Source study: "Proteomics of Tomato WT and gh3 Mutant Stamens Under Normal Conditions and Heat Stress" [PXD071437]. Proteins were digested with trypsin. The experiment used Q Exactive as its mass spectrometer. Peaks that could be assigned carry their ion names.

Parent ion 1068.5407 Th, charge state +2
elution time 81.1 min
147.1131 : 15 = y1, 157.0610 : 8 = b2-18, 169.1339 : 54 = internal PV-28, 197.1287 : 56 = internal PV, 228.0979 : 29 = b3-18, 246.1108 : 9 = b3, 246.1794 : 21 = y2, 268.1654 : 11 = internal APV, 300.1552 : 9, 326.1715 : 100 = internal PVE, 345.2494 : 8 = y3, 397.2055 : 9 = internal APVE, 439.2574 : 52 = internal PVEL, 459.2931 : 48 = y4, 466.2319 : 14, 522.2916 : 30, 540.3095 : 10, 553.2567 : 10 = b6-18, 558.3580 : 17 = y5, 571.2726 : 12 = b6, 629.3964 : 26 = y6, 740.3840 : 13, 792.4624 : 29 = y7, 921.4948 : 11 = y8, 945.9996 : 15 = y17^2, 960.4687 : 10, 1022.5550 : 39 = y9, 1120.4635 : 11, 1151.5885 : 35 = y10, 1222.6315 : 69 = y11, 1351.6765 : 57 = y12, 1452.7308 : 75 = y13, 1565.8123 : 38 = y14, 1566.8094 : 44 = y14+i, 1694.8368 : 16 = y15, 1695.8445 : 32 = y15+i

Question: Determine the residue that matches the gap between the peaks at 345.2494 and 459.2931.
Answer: Observed 114.0437, residue mass 114.0429, matched to asparagine (N).

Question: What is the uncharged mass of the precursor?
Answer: 2135.067 Da, the result of (m/z minus 1.00728) times 2.

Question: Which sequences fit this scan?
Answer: SSAPVELTEAETEYAVNVVK
How sure: very high
Close rivals: none close